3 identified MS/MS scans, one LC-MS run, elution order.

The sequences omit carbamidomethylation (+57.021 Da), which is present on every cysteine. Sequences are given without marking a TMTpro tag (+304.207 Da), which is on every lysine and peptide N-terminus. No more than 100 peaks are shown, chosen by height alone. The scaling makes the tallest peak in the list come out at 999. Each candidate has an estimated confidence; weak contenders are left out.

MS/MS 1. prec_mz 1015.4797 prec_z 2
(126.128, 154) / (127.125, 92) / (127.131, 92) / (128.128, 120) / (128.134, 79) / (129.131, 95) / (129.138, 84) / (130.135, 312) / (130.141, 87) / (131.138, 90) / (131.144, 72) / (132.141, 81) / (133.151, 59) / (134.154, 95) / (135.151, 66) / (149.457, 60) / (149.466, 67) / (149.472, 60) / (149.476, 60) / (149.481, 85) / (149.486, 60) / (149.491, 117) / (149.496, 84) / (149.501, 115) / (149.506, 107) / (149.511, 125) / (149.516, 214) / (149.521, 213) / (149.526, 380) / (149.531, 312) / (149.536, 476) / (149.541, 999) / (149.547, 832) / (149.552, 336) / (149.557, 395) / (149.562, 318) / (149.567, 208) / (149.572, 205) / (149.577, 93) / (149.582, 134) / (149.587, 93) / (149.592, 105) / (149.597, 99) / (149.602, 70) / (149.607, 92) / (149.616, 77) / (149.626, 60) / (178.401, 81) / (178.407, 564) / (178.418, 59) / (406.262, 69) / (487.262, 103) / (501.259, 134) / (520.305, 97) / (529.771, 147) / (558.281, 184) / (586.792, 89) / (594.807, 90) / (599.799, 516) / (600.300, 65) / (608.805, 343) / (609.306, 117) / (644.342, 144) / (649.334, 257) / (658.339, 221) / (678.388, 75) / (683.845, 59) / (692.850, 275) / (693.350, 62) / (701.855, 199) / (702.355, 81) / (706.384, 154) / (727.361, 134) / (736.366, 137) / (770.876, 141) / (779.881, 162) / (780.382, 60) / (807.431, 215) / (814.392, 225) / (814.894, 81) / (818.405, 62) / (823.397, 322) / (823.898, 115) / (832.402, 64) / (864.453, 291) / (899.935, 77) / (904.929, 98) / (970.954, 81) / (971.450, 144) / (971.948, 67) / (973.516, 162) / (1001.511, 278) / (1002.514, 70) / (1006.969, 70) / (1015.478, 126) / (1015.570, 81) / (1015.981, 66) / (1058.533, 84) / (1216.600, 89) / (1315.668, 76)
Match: TNWTGHGGTVSSSSYNA, 99%
Precursor error: -0.7 ppm
Peaks accounted for:
126.128,reporter
127.125,reporter
127.131,reporter
128.128,reporter
128.134,reporter
129.131,reporter
129.138,reporter
130.135,reporter
130.141,reporter
131.138,reporter
131.144,reporter
132.141,reporter
133.151,reporter
134.154,reporter
135.151,reporter
406.262,b1
520.305,b2
558.281,b8(2+)
599.799,b9-H2O(2+)
600.300,b9-H2O(2+)+i
608.805,b9(2+)
609.306,b9(2+)+i
649.334,b10-H2O(2+)
658.339,b10(2+)
678.388,a3
692.850,b11-H2O(2+)
693.350,b11-H2O(2+)+i
701.855,b11(2+)
702.355,b11(2+)+i
706.384,b3
736.366,b12-H2O(2+)
779.881,b13-H2O(2+)
780.382,b13-H2O(2+)+i
807.431,b4
823.397,b14-H2O(2+)
823.898,b14-H2O(2+)+i
832.402,b14(2+)
864.453,b5
904.929,b15-H2O(2+)
970.954,b16(2+)
971.450,b16(2+)+i
971.948,b16(2+)+2i
973.516,a6
1001.511,b6
1002.514,b6+i
1006.969,parent-NH3(2+)
1015.478,parent(2+)
1015.981,parent(2+)+i
1058.533,b7
1216.600,b9
1315.668,b10

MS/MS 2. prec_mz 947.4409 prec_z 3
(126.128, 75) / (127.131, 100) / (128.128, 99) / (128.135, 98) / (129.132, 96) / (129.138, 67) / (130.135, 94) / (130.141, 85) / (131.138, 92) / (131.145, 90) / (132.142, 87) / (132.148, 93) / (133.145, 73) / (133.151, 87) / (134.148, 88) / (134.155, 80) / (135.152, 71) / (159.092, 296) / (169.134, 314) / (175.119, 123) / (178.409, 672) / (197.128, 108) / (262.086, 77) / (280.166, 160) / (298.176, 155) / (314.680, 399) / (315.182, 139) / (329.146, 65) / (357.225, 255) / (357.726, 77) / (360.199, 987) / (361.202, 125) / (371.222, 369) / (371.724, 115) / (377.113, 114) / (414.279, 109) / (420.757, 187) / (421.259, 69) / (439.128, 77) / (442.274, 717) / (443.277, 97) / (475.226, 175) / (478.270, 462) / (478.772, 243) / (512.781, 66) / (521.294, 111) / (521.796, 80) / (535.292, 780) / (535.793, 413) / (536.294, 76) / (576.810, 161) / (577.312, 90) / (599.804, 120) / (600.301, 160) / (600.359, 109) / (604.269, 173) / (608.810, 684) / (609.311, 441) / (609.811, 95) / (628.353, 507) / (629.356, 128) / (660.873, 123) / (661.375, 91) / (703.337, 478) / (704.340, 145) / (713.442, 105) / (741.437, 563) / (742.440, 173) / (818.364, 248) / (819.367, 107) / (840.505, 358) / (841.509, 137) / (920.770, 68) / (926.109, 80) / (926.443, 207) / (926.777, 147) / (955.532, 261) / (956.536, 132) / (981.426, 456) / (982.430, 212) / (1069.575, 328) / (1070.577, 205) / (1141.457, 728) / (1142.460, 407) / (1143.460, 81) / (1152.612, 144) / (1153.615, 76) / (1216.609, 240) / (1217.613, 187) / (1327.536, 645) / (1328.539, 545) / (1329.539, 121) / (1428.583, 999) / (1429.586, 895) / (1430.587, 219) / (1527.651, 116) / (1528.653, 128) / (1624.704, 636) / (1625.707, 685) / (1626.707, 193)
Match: HWIVDNM[Oxidation]PVTWCYDVEDGQR, 99%
Precursor error: -0.4 ppm
Peaks accounted for:
126.128,reporter
127.131,reporter
128.128,reporter
128.135,reporter
129.132,reporter
129.138,reporter
130.135,reporter
130.141,reporter
131.138,reporter
131.145,reporter
132.142,reporter
132.148,reporter
133.145,reporter
133.151,reporter
134.148,reporter
134.155,reporter
135.152,reporter
159.092,imm(W)
169.134,int. PV-CO
175.119,y1
197.128,int. PV
262.086,int. NM[Oxidation]
280.166,int. PVT-H2O
298.176,int. PVT
314.680,b2(2+)
315.182,b2(2+)+i
329.146,int. VDN
360.199,y3
361.202,y3+i
371.222,b3(2+)
371.724,b3(2+)+i
377.113,int. DNM[Oxidation]
414.279,a1
420.757,b4(2+)
421.259,b4(2+)+i
439.128,int. CYD
442.274,b1
443.277,b1+i
475.226,y4
478.270,b5(2+)
478.772,b5(2+)+i
535.292,b6(2+)
535.793,b6(2+)+i
536.294,b6(2+)+2i
599.804,b7-H2O(2+)
600.301,b7-NH3(2+)
600.359,a2
604.269,y5
608.810,b7(2+)
609.311,b7(2+)+i
609.811,b7(2+)+2i
628.353,b2
629.356,b2+i
703.337,y6
704.340,y6+i
713.442,a3
741.437,b3
742.440,b3+i
818.364,y7
819.367,y7+i
840.505,b4
841.509,b4+i
926.109,parent-CH4SO(3+)
926.443,parent-CH4SO(3+)+i
926.777,parent-CH4SO(3+)+2i
955.532,b5
956.536,b5+i
981.426,y8
982.430,y8+i
1069.575,b6
1070.577,b6+i
1141.457,y9
1142.460,y9+i
1143.460,y9+2i
1152.612,b7-CH4SO
1153.615,b7-CH4SO+i
1216.609,b7
1217.613,b7+i
1327.536,y10
1328.539,y10+i
1329.539,y10+2i
1428.583,y11
1429.586,y11+i
1430.587,y11+2i
1527.651,y12
1528.653,y12+i
1624.704,y13
1625.707,y13+i
1626.707,y13+2i

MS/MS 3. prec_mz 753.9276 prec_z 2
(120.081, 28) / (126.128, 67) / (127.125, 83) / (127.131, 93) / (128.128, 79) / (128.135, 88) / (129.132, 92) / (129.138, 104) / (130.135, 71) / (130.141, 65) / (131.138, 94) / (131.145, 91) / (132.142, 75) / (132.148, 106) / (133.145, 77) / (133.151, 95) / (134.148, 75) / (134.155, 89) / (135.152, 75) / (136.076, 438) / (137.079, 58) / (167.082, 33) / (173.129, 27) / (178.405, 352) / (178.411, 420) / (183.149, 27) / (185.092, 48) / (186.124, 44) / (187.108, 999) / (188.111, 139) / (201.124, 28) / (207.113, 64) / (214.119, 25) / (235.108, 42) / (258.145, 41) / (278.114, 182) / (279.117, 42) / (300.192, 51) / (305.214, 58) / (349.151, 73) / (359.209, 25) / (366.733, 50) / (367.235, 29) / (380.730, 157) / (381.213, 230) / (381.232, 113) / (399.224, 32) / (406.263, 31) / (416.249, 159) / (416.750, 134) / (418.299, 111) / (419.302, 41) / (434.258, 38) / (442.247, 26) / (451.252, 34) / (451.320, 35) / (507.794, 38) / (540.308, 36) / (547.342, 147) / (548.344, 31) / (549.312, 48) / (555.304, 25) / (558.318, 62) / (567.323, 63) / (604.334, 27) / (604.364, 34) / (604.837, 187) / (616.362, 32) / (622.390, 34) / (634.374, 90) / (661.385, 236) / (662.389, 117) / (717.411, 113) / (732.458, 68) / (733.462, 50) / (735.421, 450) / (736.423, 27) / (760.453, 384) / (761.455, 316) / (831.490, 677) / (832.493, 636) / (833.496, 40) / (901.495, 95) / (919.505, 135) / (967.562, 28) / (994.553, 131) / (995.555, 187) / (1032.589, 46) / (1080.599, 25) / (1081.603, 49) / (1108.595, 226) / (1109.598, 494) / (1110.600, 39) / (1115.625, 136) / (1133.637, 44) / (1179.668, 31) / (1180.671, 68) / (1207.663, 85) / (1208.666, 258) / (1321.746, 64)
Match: LEGGVAYNVIPA, 99%
Precursor error: -0.5 ppm
Peaks accounted for:
126.128,reporter
127.125,reporter
127.131,reporter
128.128,reporter
128.135,reporter
129.132,reporter
129.138,reporter
130.135,reporter
130.141,reporter
131.138,reporter
131.145,reporter
132.142,reporter
132.148,reporter
133.145,reporter
133.151,reporter
134.148,reporter
134.155,reporter
135.152,reporter
136.076,imm(Y)
137.079,imm(Y)+i
187.108,y2
188.111,y2+i
214.119,int. GGV
300.192,y3
305.214,cleaved tag
349.151,int. AYN
418.299,b1
419.302,b1+i
547.342,b2
548.344,b2+i
604.364,b3
661.385,b4
662.389,b4+i
732.458,a5
733.462,a5+i
760.453,b5
761.455,b5+i
831.490,b6
832.493,b6+i
833.496,b6+2i
994.553,b7
1080.599,a8
1108.595,b8
1179.668,a9
1207.663,b9

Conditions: Organism(s): Homo sapiens. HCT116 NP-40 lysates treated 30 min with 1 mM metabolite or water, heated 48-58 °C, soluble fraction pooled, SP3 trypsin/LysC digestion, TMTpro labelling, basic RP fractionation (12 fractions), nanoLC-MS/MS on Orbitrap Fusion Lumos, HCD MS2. Sample details: strain: HCT116; material: cell lysate; extract: soluble fraction after 48-58 °C heat gradient; multiplexed treatments: water control, O-acetyl-ADP-ribose, ADP-ribose, nicotinamide, NAD, AMP (1 mM each). Protein digestion was performed with trypsin. MS/MS on Orbitrap Fusion Lumos, fragmentation by HCD.